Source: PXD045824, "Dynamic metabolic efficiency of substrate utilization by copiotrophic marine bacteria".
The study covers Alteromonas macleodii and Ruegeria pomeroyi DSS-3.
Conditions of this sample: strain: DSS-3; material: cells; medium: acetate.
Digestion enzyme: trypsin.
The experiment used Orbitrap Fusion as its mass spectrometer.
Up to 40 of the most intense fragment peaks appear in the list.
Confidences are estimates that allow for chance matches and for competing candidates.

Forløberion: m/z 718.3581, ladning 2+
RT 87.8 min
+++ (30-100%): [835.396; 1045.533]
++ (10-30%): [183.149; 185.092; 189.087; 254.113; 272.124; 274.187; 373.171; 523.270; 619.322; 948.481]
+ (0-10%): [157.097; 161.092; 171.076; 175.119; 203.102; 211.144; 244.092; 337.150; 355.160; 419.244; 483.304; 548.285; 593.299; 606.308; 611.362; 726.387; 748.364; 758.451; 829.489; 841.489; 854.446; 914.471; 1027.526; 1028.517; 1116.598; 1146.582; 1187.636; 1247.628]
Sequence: TSTTPLSEAEMLR (99%)
Formula: C59H102N16O23S
Precursor error: -0.6 ppm
Backbone bonds with an ion: 10 of 12
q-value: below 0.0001
Source protein: D-isomer specific 2-hydroxyacid dehydrogenase family protein (SPO0913, Q5LUY9)
Neutral mass: 1434.702 Da
Residues the ladder does not order: T1-S2, M11-L12
Matched peaks:
mz,ion
175.12,y1 +R
419.24,y3 +ML
548.29,y4 +E
619.32,y5 +A
748.36,y6 +E
835.40,y7 +S
948.48,y8 +L
1045.53,y9 +P
523.27,y9 2+
1146.58,y10 +T
1247.63,y11 +T
189.09,b2 +TS
1027.53,y9-H2O
171.08,b2-H2O
272.12,b3-H2O
373.17,b4-H2O
161.09,a2
183.15,int(PL-CO)
185.09,int(TT-H2O)
203.10,int(TT)
211.14,int(PL)